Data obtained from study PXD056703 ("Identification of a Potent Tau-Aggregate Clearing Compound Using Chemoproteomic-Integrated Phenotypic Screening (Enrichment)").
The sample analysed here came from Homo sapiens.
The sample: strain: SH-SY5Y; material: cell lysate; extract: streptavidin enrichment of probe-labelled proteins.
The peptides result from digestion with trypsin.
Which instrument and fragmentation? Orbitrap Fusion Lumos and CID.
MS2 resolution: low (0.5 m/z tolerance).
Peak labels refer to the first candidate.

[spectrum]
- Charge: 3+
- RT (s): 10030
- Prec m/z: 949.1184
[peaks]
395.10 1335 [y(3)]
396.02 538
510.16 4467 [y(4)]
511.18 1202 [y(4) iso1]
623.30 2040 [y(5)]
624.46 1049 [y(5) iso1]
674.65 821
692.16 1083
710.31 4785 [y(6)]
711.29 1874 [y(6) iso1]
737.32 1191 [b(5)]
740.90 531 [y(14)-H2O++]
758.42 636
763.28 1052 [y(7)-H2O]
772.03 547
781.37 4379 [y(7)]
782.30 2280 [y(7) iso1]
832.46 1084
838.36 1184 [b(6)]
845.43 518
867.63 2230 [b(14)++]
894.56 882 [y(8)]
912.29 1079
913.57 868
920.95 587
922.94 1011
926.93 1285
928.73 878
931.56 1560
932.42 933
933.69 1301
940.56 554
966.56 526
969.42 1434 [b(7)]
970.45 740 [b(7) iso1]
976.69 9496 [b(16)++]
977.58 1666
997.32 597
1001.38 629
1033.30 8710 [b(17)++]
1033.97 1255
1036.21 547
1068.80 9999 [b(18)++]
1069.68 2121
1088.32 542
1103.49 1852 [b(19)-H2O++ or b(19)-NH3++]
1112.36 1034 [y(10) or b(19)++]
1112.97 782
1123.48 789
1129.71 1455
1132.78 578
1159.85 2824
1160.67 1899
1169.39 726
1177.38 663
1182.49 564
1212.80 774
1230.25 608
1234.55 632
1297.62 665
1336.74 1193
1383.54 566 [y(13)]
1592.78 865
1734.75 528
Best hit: [TMT6plex]-GFGFVTMTNYDEAAM[Oxidation]AIASLN[Deamidated]GYR (confidence 85%)
Mods: a TMT 6/10/11-plex tag on the N-terminus, oxidation on M15 and deamidation on N21 | Formula: C123[13C]4H190N29[15N]O40S2 | Bonds covered: 11 of 23 | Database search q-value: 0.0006 | Precursor neutral mass: 2844.333 Da